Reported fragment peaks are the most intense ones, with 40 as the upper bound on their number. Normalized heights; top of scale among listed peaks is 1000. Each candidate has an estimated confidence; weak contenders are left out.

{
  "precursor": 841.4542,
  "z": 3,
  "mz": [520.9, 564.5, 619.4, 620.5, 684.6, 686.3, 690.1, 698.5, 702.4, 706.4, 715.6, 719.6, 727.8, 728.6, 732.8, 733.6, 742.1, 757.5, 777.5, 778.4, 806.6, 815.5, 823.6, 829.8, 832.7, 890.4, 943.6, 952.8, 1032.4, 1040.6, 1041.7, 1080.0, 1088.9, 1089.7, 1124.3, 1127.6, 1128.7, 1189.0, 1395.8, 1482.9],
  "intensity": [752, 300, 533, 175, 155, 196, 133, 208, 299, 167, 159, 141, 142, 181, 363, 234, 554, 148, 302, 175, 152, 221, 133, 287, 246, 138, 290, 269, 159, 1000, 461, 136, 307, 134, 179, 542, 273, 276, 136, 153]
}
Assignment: KTIYLPGTSASYISPQINQIAEK (tentative); or KTIYLPGTSASYLSPQINQIAEK (tentative)
Measured neutral mass: 2521.341 Da
Ions assigned (first sequence): y9²⁺ 520.9 | y10²⁺ 564.5 | b5 619.4 | b5 13C 620.5 | b13²⁺ or b6-H2O 698.5 | y6 702.4 | b14²⁺ 742.1 | y7 815.5 | y18²⁺ 952.8 | b19²⁺ 1032.4 | y9 1040.6 | y9 13C 1041.7 | b20²⁺ 1088.9 | b21²⁺ 1124.3 | y10 1127.6 | y10 13C 1128.7 | b22²⁺ or y22-H2O²⁺ 1189.0 | b13 1395.8 | b14 1482.9

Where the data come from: The sample derives from Magallana gigas. Sample details: material: gill mitochondria; extract: phosphoprotein-enriched mitochondrial proteins. Proteins were subjected to digestion with trypsin. The fragment scans are low resolution (about ±0.5 m/z).